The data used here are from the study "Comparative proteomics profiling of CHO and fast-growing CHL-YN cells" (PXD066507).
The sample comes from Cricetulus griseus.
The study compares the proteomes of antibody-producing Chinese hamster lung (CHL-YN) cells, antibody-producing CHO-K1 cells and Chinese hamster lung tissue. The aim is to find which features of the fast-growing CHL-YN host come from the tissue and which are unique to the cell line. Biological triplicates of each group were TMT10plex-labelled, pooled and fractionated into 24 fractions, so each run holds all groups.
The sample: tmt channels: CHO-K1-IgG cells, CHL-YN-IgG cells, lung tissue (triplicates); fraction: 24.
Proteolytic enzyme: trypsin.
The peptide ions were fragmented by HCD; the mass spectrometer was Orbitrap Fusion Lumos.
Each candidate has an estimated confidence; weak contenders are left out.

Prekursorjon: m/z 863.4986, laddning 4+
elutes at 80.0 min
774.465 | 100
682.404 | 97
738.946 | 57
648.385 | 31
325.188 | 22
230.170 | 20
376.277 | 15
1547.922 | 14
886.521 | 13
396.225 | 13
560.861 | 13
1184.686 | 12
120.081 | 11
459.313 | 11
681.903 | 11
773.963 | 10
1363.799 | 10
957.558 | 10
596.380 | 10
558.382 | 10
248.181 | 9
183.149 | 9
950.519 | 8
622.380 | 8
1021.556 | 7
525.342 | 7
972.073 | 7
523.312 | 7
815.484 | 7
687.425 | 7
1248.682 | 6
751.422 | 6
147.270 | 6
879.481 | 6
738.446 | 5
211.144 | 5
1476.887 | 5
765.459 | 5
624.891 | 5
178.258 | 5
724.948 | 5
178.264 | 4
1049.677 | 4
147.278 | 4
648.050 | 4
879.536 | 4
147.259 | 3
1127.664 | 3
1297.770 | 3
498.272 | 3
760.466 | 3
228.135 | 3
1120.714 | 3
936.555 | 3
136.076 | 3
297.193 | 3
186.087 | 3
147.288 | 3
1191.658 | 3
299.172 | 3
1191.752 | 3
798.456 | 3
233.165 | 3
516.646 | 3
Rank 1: (tmt)-K(tmt)LSYVAAGDLAPINAFIGGLAAQEVM(ox)K(tmt) (99%)
Chemical formula: C149[13C]12H263N34[15N]3O43S; Precursor error: +2.6 ppm; Explained intensity: 83%; Bond coverage: 19 of 26; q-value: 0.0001; From protein: Ubiquitin-like modifier-activating enzyme 1 (Uba1, G3IBG3); Position in protein: 385-411; Taxon: Cricetulus griseus; Order not shown by the fragments: K1-V5, P12-I13, F16-I17, G19-L20
Explained peaks:
774.465 | 100 b11++
682.404 | 97 b9++
738.946 | 57 b10++
648.385 | 31 ?
325.188 | 22 internal PIN
230.170 | 20 tag ion
376.277 | 15 y1
1547.922 | 14 b11
886.521 | 13 y6-CH4SO
396.225 | 13 internal APIN
560.861 | 13 b6++
1184.686 | 12 y10-CH4SO
120.081 | 11 immonium F
459.313 | 11 y2-CH4SO
681.903 | 11 ?
773.963 | 10 ?
1363.799 | 10 b9
957.558 | 10 y7-CH4SO
596.380 | 10 b7++
558.382 | 10 y3-CH4SO
248.181 | 9 ?
183.149 | 9 internal PI-CO
950.519 | 8 y6
622.380 | 8 y3
1021.556 | 7 y7
525.342 | 7 b5++
972.073 | 7 b15++
523.312 | 7 y2
815.484 | 7 y5-CH4SO
687.425 | 7 y4-CH4SO
1248.682 | 6 y10
751.422 | 6 y4
147.270 | 6 ?
879.481 | 6 y5
738.446 | 5 ?
211.144 | 5 internal PI
1476.887 | 5 b10
765.459 | 5 b11-H2O++
624.891 | 5 b8++
178.258 | 5 ?
724.948 | 5 ?
178.264 | 4 ?
1049.677 | 4 b5
147.278 | 4 ?
648.050 | 4 ?
879.536 | 4 b13++
147.259 | 3 ?
1127.664 | 3 y9-CH4SO
1297.770 | 3 y11-CH4SO
498.272 | 3 ?
760.466 | 3 ?
228.135 | 3 internal IN
1120.714 | 3 b6
936.555 | 3 b14++
136.076 | 3 immonium Y
297.193 | 3 ?
186.087 | 3 internal NA
147.288 | 3 ?
1191.658 | 3 y9
299.172 | 3 internal INA
1191.752 | 3 b7
798.456 | 3 ?
233.165 | 3 ?
516.646 | 3 ?